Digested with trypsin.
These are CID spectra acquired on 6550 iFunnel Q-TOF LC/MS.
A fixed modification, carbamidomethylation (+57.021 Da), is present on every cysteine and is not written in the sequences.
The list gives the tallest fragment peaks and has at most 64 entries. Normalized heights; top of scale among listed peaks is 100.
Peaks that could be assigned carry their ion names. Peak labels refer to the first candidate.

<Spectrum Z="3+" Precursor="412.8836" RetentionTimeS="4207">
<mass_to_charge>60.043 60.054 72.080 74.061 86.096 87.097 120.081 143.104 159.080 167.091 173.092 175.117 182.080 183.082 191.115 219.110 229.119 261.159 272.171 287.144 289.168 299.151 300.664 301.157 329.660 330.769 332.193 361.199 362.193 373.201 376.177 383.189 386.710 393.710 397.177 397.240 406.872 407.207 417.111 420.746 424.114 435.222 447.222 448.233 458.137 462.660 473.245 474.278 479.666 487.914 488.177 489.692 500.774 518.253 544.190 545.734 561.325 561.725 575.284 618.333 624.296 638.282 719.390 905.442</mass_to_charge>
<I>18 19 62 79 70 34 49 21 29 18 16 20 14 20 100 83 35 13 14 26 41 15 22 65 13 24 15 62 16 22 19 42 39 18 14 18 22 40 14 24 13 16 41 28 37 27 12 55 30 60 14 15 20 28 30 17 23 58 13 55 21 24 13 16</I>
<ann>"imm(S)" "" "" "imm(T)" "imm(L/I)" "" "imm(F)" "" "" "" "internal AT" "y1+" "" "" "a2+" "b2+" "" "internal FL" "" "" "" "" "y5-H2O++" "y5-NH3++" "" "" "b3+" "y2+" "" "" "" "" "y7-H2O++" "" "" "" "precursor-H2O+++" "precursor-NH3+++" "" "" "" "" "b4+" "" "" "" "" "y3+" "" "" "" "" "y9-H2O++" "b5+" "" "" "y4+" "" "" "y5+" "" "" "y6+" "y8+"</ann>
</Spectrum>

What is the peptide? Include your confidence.
AFLDATGSLWR
Estimated confidence: high
Next best: -

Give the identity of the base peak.
The peak at m/z 191.115 is the ion a2+, which here means the first 2 residues (AF), charge 1+, minus CO.

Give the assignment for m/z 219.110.
For m/z 219.110, the assignment is b2+: the first 2 residues (AF), charge 1+.

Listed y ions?
y1, y2, y3, y4, y5, y6 and y8.

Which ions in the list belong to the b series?
b2, b3, b4 and b5.